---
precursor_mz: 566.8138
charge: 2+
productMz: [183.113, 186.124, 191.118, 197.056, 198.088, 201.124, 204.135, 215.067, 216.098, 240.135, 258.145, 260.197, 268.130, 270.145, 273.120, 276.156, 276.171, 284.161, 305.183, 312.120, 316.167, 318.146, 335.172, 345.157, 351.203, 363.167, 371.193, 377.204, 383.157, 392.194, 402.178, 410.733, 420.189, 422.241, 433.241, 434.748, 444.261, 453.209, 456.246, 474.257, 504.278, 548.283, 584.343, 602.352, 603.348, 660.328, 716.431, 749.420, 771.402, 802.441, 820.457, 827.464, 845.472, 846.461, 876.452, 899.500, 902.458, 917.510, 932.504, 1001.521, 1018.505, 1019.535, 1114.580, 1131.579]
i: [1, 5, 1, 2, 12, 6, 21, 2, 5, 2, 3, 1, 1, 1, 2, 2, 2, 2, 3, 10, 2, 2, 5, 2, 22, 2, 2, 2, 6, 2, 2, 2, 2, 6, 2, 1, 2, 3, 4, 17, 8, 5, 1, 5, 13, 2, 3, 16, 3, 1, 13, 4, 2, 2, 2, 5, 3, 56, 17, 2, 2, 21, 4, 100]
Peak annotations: y3 +SAK 305.183; y4 +Q 433.241; y5 +A 504.278; y6 +V 603.348; y7 +I 716.431; y8 +T[Formyl] 845.472; y9 +S 932.504; y10 +S 1019.535; b2 +IS 201.124; y8-H2O 827.464; y10-H2O 1001.521; b2-H2O 183.113; b3-H2O 270.145
Ranking:
* ISST[Formyl]IVAQSAK (90%)
PTMs: formylation on T4
Matched intensity: 18%
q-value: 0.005
Residues whose order the peaks leave open: S9-K11

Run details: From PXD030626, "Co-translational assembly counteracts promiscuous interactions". The origin of the sample is Saccharomyces cerevisiae. Strep-Tactin affinity pull-down eluates reduced (TCEP), alkylated (IAA), S-trap tryptic digestion, OASIS desalting; nano-LC C18 (50 cm) 90 min gradient, data-dependent HCD on Orbitrap Fusion Lumos. Experimental condition: material: affinity pull-down eluate. Proteolysis was carried out with trypsin. Instrument = Orbitrap Fusion Lumos. These are deconvoluted peaks, so an ion of higher charge, the precursor included, can appear at its 1+ m/z.